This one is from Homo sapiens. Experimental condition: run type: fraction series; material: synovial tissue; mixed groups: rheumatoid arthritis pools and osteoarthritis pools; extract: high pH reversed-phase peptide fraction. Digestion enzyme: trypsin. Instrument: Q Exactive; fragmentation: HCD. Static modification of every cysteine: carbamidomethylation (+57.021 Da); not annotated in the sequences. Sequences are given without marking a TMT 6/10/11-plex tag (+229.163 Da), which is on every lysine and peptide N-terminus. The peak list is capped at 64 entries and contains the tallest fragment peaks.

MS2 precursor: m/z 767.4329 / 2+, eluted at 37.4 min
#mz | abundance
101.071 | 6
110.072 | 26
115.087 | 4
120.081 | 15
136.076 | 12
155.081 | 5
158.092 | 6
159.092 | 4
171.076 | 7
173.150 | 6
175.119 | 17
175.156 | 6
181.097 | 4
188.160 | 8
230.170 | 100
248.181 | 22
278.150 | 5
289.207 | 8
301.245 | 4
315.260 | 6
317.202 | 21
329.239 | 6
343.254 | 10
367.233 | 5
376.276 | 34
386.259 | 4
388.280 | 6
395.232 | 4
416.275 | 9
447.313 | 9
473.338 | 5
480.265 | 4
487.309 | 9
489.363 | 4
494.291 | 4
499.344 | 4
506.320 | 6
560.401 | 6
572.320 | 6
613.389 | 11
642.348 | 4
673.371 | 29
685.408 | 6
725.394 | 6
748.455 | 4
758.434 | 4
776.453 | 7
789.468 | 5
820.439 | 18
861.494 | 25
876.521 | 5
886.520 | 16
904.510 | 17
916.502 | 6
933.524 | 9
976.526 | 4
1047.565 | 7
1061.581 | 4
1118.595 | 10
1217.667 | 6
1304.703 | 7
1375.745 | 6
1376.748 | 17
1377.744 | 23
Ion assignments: y1 175.12, y7 861.49, y8 976.53, y9 1047.57, y10 1118.60, y11 1217.67, b1 317.20, b2 416.28, b3 487.31, b5 673.37, b6 820.44, b7 933.52, b8 1061.58, y1-NH3 158.09, a1 289.21, a2 388.28, precursor-H2O^2 758.43, imm(Q) 101.07, imm(F) 120.08, whole tag 230.17
Top candidate: SVAADFIQQGIR [high]
Mods: only the fixed ones; Share of listed intensity explained: 46%; Bonds covered: 9 of 11; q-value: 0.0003; Protein match: Dehydrogenase/reductase SDR family member 6 (BDH2, Q9BUT1); Location: 160-171; Order not shown by the fragments: Q9-I11